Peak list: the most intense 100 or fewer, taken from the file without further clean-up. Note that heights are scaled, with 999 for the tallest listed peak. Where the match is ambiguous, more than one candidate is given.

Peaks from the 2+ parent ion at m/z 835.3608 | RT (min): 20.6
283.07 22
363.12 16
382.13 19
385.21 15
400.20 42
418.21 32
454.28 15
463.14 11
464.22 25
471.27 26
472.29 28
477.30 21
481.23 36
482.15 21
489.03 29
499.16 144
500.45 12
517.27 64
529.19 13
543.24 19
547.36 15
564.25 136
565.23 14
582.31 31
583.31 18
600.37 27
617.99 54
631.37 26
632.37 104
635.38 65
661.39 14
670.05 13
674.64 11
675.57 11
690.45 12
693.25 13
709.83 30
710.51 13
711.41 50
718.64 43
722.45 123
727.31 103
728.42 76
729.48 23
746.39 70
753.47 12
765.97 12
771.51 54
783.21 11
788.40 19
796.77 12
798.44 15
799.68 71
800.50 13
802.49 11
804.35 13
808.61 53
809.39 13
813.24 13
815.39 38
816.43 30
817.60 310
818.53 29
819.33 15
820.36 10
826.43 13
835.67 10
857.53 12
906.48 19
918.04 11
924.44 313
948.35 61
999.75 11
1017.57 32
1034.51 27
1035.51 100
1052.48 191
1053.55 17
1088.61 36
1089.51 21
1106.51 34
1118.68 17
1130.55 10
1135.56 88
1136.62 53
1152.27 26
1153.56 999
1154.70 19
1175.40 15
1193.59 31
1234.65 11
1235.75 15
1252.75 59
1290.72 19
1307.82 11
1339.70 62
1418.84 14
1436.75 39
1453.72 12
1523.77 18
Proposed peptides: {"SENSVTQSDSASNESK": "confident, 99%"}
Mods: none | Mass error: -0.3 ppm | Backbone bonds with an ion: 10 of 15 | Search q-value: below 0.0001 | Taxon: Staphylococcus aureus | Neutral mass: 1668.707 Da | Order not shown by the fragments: S1-E2, S8-D9, N13-K16
Fragment annotation: [(400.20, "b4-H2O"), (418.21, "b4"), (477.30, "y4"), (499.16, "b5-H2O"), (517.27, "b5"), (564.25, "y5"), (565.23, "y5 M+1"), (600.37, "b6-H2O"), (635.38, "y6"), (722.45, "y7"), (727.31, "y14²⁺"), (746.39, "b7"), (815.39, "b8-H2O"), (924.44, "y9"), (948.35, "b9"), (1017.57, "b10-H2O"), (1034.51, "y10-H2O"), (1035.51, "b10"), (1052.48, "y10"), (1053.55, "y10 M+1"), (1088.61, "b11-H2O"), (1106.51, "b11"), (1135.56, "y11-H2O"), (1153.56, "y11"), (1154.70, "y11 M+1"), (1193.59, "b12"), (1252.75, "y12"), (1339.70, "y13")]

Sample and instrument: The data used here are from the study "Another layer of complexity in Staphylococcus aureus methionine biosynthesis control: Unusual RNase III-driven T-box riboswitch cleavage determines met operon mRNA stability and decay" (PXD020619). Taxon: Staphylococcus aureus subsp. aureus str. Newman. Proteins were subjected to digestion with trypsin. Fragmentation technique: CID. Fragment m/z values are accurate only to about 0.5.